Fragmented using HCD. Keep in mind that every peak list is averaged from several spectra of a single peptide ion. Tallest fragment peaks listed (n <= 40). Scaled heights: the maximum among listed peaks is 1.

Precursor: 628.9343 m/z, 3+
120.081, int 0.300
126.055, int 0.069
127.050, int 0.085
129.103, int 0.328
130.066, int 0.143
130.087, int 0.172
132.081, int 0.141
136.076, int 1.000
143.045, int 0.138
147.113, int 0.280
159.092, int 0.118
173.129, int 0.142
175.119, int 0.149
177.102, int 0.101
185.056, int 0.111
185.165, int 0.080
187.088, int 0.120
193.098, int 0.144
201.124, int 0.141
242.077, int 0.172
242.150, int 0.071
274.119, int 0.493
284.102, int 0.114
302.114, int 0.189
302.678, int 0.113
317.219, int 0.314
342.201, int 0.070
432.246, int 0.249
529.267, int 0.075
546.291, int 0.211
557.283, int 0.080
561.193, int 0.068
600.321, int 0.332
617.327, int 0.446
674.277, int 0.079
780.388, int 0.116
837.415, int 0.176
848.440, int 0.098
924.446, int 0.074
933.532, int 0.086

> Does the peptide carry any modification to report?
Yes, it has deamidation on N15.

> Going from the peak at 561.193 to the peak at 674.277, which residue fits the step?
Gap 113.084: leucine or isoleucine (L/I), residue mass 113.084.

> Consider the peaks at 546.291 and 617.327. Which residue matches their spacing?
Gap: 71.036 | Match: alanine (A) | Residue mass: 71.037

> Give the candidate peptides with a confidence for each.
DWGSDLGDDSGYANN(deam)GIK
How sure: high

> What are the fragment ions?
y1 = 147.113, y3 = 317.219, y4 = 432.246, y5 = 546.291, y6 = 617.327, y7 = 780.388, y8 = 837.415, y9 = 924.446, b2 = 302.114, b5 = 561.193, b6 = 674.277, y1-18 = 129.103, y1-17 = 130.087, y5-17 = 529.267, b2-18 = 284.102, a2 = 274.119, imm. Y = 136.076, imm. W = 159.092

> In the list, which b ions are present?
b2, b5 and b6.

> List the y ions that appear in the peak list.
y1, y3, y4, y5, y6, y7, y8 and y9.

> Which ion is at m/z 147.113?
m/z 147.113 is assigned as y1, that is, the last residue (K), charge 1+.

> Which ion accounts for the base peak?
At m/z 136.076 the ion is imm. Y, which denotes the immonium ion of tyrosine.